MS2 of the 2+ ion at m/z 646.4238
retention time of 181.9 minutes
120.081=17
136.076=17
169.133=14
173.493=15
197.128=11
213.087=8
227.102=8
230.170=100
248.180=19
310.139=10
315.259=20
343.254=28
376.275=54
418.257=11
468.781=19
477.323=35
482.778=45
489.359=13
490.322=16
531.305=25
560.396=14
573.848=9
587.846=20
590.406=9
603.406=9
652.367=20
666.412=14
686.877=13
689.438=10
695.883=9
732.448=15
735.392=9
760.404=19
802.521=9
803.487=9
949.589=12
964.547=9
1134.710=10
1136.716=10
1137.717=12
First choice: [+229.1629]-LFLEALK[+229.1629] (toss-up) / [+229.1629]-LFIEALK[+229.1629] (toss-up)
Observed mass: 1290.833 Da
Assigned peaks (best match): {"120.08": "imm. F", "230.17": "cleaved tag", "315.26": "a1", "343.25": "b1", "376.28": "y1", "489.36": "y2", "490.32": "b2", "560.40": "y3", "603.41": "b3", "689.44": "y4", "732.45": "b4", "802.52": "y5", "803.49": "b5", "949.59": "y6"}

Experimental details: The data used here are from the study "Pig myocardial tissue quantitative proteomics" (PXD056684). The analysed material came from Sus scrofa domesticus. Experimental condition: strain: Large White; material: myocardial tissue. Proteins were subjected to digestion with trypsin. The instrument in this experiment was Orbitrap Fusion; ions were fragmented by HCD.